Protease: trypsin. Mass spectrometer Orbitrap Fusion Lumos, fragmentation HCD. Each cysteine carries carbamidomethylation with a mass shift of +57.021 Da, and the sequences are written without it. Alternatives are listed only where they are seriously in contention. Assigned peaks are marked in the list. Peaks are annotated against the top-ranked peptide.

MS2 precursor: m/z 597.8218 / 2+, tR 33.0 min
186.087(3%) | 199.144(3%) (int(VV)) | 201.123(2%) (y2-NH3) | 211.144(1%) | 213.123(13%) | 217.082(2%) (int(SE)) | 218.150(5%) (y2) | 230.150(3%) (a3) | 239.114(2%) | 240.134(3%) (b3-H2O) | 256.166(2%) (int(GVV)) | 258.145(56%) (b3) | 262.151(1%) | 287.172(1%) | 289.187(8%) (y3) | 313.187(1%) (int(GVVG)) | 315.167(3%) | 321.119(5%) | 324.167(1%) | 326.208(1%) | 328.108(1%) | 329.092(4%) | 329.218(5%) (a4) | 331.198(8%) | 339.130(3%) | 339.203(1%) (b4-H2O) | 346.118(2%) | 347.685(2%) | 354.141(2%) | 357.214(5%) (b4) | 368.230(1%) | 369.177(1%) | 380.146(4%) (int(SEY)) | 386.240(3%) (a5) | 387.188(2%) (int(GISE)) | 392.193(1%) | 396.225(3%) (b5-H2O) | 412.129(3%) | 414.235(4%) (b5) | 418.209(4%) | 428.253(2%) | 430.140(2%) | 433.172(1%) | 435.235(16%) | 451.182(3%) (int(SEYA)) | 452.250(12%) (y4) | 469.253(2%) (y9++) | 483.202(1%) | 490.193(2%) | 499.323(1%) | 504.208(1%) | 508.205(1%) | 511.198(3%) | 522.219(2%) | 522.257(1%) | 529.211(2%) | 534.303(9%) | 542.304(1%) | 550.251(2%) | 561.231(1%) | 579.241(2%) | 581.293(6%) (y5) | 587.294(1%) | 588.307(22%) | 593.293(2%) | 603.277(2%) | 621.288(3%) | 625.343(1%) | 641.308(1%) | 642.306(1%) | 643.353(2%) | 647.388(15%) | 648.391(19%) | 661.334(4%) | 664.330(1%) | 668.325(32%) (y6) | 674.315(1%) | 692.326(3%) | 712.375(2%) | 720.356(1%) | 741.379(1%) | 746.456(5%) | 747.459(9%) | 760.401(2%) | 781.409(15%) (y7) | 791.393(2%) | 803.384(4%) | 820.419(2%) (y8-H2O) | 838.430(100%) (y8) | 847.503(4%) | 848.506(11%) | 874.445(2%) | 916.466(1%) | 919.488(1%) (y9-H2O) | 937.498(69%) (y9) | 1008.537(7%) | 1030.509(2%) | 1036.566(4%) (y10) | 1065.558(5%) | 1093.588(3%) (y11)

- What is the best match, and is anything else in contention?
  TGVVGISEYAAK (prob. 0.99)
Probable second peptide in the scan: QGCTVIVPYR, 2+, precursor 596.81. Ions: 186.087 b2, 346.118 b3, 435.235 y3, 534.303 y4, 647.388 y5, 746.456 y6, 847.503 y7